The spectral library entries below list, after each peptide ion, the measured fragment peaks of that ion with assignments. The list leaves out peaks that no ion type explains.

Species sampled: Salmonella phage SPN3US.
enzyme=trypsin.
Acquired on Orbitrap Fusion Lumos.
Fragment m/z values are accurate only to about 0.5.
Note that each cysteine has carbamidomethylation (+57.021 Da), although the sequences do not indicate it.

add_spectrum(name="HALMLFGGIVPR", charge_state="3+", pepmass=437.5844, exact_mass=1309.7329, mz_values=[120.2, 175.3, 181.2, 209.2, 272.3, 304.2, 322.2, 371.3, 453.2, 484.3, 541.3, 566.3, 598.4, 745.4], intensity_values=[1000, 205, 104, 335, 242, 97, 268, 270, 245, 67, 147, 194, 451, 83], annotation=["imm(F)", "y1", "a2", "b2", "y2", "b3-H2O", "b3", "y3", "b4", "y4", "y5", "b5", "y6", "y7"])
Confidence: secure, 99%

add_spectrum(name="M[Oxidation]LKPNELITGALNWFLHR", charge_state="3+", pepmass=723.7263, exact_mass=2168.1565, mz_values=[120.2, 159.2, 175.2, 233.2, 261.2, 312.3, 365.3, 371.3, 421.9, 425.3, 426.3, 478.3, 493.5, 557.6, 572.4, 573.4, 608.1, 706.5, 729.3, 730.3, 758.4, 759.4, 842.5, 855.4, 872.5, 873.5, 891.4, 955.5, 956.6, 985.5, 986.6, 1056.6, 1113.6, 1184.6, 1214.6, 1215.7], intensity_values=[181, 339, 450, 543, 322, 417, 354, 128, 625, 444, 141, 157, 257, 410, 626, 219, 459, 144, 795, 299, 522, 232, 1000, 121, 898, 538, 496, 441, 201, 399, 247, 209, 480, 127, 507, 408], annotation=["imm(F)", "imm(W)", "y1", "a2", "b2", "y2", "b6++", "b3-H2O", "b7++", "y3", "y3 isotope", "b8++", "y7++", "y9++ or b10++", "y4", "y4 isotope", "y10++", "b13++", "b6", "b6 isotope", "y5", "y5 isotope", "b7 or y14++", "y6-NH3", "y6", "y6 isotope", "y15++", "b8", "b8 isotope", "y7", "y7 isotope", "y8 or b9", "y9 or b10", "b11", "y10", "y10 isotope"])
Confidence: secure, 99%

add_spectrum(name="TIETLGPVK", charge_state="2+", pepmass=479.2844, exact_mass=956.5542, mz_values=[129.2, 147.2, 187.2, 215.2, 246.2, 343.3, 400.3, 401.2, 470.3, 513.4, 614.4, 725.4, 743.4, 744.4], intensity_values=[216, 189, 1000, 182, 70, 110, 213, 51, 95, 92, 130, 116, 497, 35], annotation=["y1-H2O", "y1", "a2", "b2", "y2", "y3", "y4", "y4 isotope", "prec-H2O++", "y5", "y6", "y7-H2O", "y7", "y7 isotope"])
Confidence: secure, 99%

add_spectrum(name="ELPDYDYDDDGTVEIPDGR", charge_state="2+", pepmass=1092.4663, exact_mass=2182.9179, mz_values=[136.1, 175.1, 215.1, 232.1, 243.3, 330.2, 340.2, 347.1, 427.2, 444.2, 540.3, 557.3, 600.2, 686.5, 785.4, 926.5, 943.6, 1058.4, 1173.4], intensity_values=[123, 102, 255, 964, 113, 58, 58, 51, 106, 1000, 62, 233, 45, 172, 60, 43, 165, 53, 72], annotation=["imm(Y)", "y1", "a2 or y2-NH3", "y2", "b2", "y3-NH3", "b3", "y3", "a4 or y4-NH3", "y4", "y5-NH3", "y5", "b5-H2O", "y6", "y7", "y9-NH3", "y9", "y10", "y11"])
Confidence: secure, 99%

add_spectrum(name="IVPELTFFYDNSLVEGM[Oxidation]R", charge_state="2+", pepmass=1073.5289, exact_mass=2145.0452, mz_values=[120.1, 136.2, 175.1, 185.1, 213.2, 362.2, 379.2, 439.3, 508.3, 509.3, 524.3, 607.3, 720.4, 807.4, 921.4, 922.5, 967.5, 1036.5, 1037.4, 1199.4, 1200.5, 1346.5, 1347.5], intensity_values=[237, 198, 414, 982, 484, 229, 850, 238, 761, 248, 200, 533, 248, 316, 760, 143, 353, 864, 167, 1000, 167, 590, 123], annotation=["imm(F)", "imm(Y)", "y1", "a2", "b2", "y3-NH3", "y3", "b4", "y4", "y4 isotope", "a5", "y5", "y6", "y7", "y8", "y8 isotope", "y16++", "y9", "y9 isotope", "y10", "y10 isotope", "y11", "y11 isotope"])
Confidence: secure, 99%

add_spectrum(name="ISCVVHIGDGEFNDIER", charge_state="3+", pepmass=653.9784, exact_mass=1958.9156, mz_values=[110.2, 120.1, 173.2, 175.2, 201.1, 343.2, 417.3, 442.3, 443.1, 515.3, 532.3, 541.3, 646.2, 696.4, 701.6, 793.4, 800.5, 880.8, 923.7, 979.4, 1151.5, 1152.4, 1264.5], intensity_values=[173, 124, 141, 150, 179, 73, 108, 1000, 47, 159, 81, 77, 110, 82, 169, 77, 99, 123, 92, 73, 128, 107, 47], annotation=["imm(H)", "imm(F)", "a2", "y1", "b2", "b3-H2O", "y3", "b4-H2O", "b4-H2O isotope", "y4-NH3", "y4", "b5-H2O", "y5", "b6", "y12++", "y6", "y14++", "y15++", "y16++", "y8", "y10", "y10 isotope", "y11"])
Confidence: secure, 99%